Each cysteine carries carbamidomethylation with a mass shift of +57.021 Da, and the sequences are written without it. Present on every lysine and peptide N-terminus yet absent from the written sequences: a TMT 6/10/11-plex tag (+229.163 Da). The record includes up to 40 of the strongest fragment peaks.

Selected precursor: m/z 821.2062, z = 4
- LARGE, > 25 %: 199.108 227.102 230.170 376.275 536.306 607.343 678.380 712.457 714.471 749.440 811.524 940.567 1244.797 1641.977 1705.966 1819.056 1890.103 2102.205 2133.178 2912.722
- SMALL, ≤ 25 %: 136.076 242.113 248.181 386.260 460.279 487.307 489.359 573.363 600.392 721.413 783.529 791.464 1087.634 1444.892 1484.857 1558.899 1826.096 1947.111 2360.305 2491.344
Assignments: 376.275 [y1], 536.306 [y2], 607.343 [y3], 678.380 [y4], 791.464 [y5], 487.307 [b3], 600.392 [b4], 1244.797 [b8], 1558.899 [b11], 1705.966 [b12], 1819.056 [b13], 1890.103 [b14], 1947.111 [b15], 2133.178 [b17], 2360.305 [b19], 2491.344 [b20], 230.170 [whole tag]
Possible identities: {"SAVLISSKPGCFIAGADINMLAACK": 0.99}
PTMs: only the fixed ones
Formula: C136[13C]12H248N33[15N]3O40S3
Error: +0.1 ppm
Backbone bonds with an ion: 15 of 24
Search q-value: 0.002
Protein's organism: Homo sapiens
Precursor neutral mass: 3280.796 Da
Residues the ladder does not order: S1-V3, I5-K8, P9-C11, A16-D17, I18-N19

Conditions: The analysed material came from Homo sapiens. Sample conditions: material: esophageal biopsy; multiplexed: Barrett's esophagus, paired adjacent normal and non-Barrett's control biopsies. The enzyme used for digestion was trypsin. The instrument was Q Exactive HF-X. Fragment peaks have been charge-reduced to 1+ wherever their charge could be determined.